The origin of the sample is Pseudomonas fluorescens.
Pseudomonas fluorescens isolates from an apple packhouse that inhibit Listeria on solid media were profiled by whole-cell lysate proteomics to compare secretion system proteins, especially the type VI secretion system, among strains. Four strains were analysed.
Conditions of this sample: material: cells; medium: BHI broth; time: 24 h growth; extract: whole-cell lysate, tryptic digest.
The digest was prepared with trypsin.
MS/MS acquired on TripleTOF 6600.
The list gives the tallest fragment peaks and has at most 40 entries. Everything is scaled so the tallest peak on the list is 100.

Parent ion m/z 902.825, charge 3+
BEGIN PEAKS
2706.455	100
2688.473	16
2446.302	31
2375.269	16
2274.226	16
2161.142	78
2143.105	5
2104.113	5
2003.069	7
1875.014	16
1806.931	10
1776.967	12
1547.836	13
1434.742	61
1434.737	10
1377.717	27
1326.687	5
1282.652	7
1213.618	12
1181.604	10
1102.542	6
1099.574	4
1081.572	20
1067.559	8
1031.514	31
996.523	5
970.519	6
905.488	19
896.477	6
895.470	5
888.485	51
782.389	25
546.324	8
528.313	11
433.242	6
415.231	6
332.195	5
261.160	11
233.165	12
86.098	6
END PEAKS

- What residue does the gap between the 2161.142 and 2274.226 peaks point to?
  The peaks are 113.084 apart, matching leucine or isoleucine (L/I) with residue mass 113.084.

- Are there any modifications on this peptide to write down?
  No.

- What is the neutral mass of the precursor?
  Neutral mass = 3 × (m/z − 1.00728) = 2705.453 Da.

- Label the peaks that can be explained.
  * 782.389 = y6
* 895.470 = y7 +I
* 996.523 = y8 +T
* 1067.559 = y9 +A
* 1181.604 = y10 +N
* 1377.717 = y12 +PV
* 1434.742 = y13 +G
* 1547.836 = y14 +L
* 888.485 = y16^2+ +VE
* 1875.014 = y17 +V
* 2003.069 = y18 +Q
* 2104.113 = y19 +T
* 2161.142 = y20 +G
* 2274.226 = y21 +L
* 2375.269 = y22 +T
* 2446.302 = y23 +A
* 261.160 = b2 +FI
* 332.195 = b3 +A
* 433.242 = b4 +T
* 546.324 = b5 +L
* 2143.105 = y20-18
* 415.231 = b4-18
* 528.313 = b5-18
* 233.165 = a2
* 2706.455 = precursor
* 86.098 = imm(L/I)

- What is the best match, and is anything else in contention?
  FIATLGTQVVELGPVNATIHQVNER
Chance of being right: 99%

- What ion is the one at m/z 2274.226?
  m/z 2274.226 is due to y21, that is, the last 21 residues (LGTQVVELGPVNATIHQVNER), charge 1+.